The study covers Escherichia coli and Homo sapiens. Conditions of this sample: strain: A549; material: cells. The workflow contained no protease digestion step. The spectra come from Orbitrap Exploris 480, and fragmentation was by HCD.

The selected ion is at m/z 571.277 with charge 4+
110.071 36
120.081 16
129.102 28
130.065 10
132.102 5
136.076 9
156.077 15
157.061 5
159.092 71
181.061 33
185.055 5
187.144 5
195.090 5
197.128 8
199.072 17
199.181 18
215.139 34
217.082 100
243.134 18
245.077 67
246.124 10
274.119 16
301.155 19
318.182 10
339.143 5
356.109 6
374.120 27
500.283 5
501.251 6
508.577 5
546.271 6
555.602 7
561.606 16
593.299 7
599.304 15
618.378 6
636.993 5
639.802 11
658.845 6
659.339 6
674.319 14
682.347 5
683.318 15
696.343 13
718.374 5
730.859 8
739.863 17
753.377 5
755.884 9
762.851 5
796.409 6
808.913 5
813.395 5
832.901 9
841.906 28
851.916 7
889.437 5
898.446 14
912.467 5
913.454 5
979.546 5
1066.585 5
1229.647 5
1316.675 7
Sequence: DEELLGDGHSYSPRAIHSWL (almost certain)
PTMs: none
Chemical formula: C101H148N28O33
Calculated mass: 2281.0764 Da
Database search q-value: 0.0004
From protein: Proteasome subunit beta type-4 (PSMB4, P28070)
Protein positions: 118-137
Taxon: Homo sapiens
Observed mass: 2281.079 Da
Annotation:
- y(1), 132.102
- y(2), 318.182
- y(8), 979.546
- y(9), 1066.585
- y(10), 1229.647
- y(11), 1316.675
- y(11)²⁺, 658.845
- y(13)²⁺, 755.884
- y(14)²⁺, 813.395
- y(15)²⁺, 841.906
- y(15)³⁺, 561.606
- y(16)²⁺, 898.446
- y(16)³⁺, 599.304
- y(17)³⁺, 636.993
- b(2), 245.077
- b(3), 374.120
- y(12)-H2O²⁺, 718.374
- y(15)-H2O²⁺, 832.901
- y(16)-H2O²⁺, 889.437
- b(3)-H2O, 356.109
- a(2), 217.082
- int. GH, 195.090
- int. EL-CO, 215.139
- int. EL, 243.134
- int. SW-CO, 246.124
- int. SW, 274.119
- imm. H, 110.071
- imm. Y, 136.076
- imm. W, 159.092